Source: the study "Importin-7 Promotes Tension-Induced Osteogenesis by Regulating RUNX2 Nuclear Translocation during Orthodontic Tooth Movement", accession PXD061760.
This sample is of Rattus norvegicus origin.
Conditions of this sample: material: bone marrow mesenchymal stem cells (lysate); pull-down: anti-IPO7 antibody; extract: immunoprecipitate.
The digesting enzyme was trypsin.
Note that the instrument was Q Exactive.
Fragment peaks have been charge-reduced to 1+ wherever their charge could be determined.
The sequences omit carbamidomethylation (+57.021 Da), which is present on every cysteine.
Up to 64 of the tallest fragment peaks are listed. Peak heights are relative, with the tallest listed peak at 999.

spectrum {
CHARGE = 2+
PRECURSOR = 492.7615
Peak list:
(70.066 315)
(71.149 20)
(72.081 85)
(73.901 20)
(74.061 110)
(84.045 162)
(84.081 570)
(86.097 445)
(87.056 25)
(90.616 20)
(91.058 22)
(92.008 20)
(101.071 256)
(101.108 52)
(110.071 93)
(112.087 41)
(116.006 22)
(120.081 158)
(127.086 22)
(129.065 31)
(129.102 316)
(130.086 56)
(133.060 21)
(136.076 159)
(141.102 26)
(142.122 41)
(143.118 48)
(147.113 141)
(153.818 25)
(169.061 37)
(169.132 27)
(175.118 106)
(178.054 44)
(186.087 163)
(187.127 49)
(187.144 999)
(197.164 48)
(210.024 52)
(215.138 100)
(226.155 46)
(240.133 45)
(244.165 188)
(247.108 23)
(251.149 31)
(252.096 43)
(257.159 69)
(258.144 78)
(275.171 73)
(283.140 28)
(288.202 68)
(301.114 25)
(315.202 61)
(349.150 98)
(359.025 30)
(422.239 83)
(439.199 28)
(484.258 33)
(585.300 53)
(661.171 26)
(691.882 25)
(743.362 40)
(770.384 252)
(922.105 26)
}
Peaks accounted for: 147.113: y1, 275.171: y2, 422.239: y3, 585.300: y4, 770.384: y6, 215.138: b2, 129.102: y1-H2O, 130.086: y1-NH3, 257.159: y2-H2O, 258.144: y2-NH3, 74.061: a1, 187.144: a2, 244.165: a3, 186.087: int(GQ), 349.150: int(GQY), 439.199: int(QYF), 84.045: Q-NH3 immonium, 84.081: K-NH3 immonium, 86.097: L/I immonium, 101.071: Q immonium, 101.108: K immonium, 120.081: F immonium, 136.076: Y immonium
ID: TLGQYFQK - 0.99
Formula: C46H69N11O13
Theoretical neutral mass: 983.5076 Da
Precursor mass error: +0.8 ppm
Taxon: Rattus norvegicus
Measured neutral mass: 983.508 Da